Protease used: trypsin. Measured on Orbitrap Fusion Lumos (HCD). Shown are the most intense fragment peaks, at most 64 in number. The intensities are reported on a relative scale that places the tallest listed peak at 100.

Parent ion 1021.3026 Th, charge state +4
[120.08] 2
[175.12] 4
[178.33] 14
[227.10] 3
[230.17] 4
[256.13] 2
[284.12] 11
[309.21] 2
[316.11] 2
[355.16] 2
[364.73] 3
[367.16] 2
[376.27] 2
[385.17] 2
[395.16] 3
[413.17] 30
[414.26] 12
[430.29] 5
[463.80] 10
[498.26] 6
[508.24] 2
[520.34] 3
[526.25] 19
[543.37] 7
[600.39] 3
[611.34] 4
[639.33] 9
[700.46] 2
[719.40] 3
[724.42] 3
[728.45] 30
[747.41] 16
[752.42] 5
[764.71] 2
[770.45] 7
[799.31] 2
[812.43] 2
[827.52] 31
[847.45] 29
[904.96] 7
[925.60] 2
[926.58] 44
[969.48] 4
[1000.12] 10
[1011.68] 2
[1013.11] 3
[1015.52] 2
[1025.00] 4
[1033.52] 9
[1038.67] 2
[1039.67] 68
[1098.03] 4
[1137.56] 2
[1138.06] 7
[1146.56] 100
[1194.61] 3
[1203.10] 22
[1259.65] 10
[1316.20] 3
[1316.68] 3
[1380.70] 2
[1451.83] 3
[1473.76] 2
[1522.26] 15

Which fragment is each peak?
175.12 y1 +R; 770.45 y7; 747.41 y15^2+; 847.45 y17^2+ +AE; 904.96 y18^2+ +D; 969.48 y19^2+ +E; 1033.52 y20^2+ +Q; 1098.03 y21^2+ +E; 1146.56 y22^2+ +P; 764.71 y22^3+; 1203.10 y23^2+ +L; 1259.65 y24^2+ +L; 1316.20 y25^2+ +L; 1522.26 y29^2+; 430.29 b2 +(tmt)-TV; 543.37 b3 +L; 600.39 b4 +G; 728.45 b5 +Q; 827.52 b6 +V; 926.58 b7 +V; 1039.67 b8 +L; 1451.83 b12; 1025.00 y20-NH3^2+; 1137.56 y22-H2O^2+; 1138.06 y22-NH3^2+; 1011.68 a8; 227.10 int(PE); 284.12 int(PGE); 316.11 int(GEE); 355.16 int(PEQ); 413.17 int(PGEE); 526.25 int(PGEEL); 639.33 int(PGEELL); 230.17 whole tag

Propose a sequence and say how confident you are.
(tmt)-TVLGQVVLPGEELLLPEQEDAEGPGGAVERPLSLNAR
Match confidence: 99%
Close rivals: -

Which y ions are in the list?
y1, y7, y15, y17, y18, y19, y20, y21, y22, y23, y24, y25 and y29.

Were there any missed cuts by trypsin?
Count: 0.

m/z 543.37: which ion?
m/z 543.37 is assigned as b3, that is, the first 3 residues (TVL), charge 1+.

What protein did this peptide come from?
Exosome complex component RRP40 (EXOSC3, Q9NQT5), residues 22 to 58.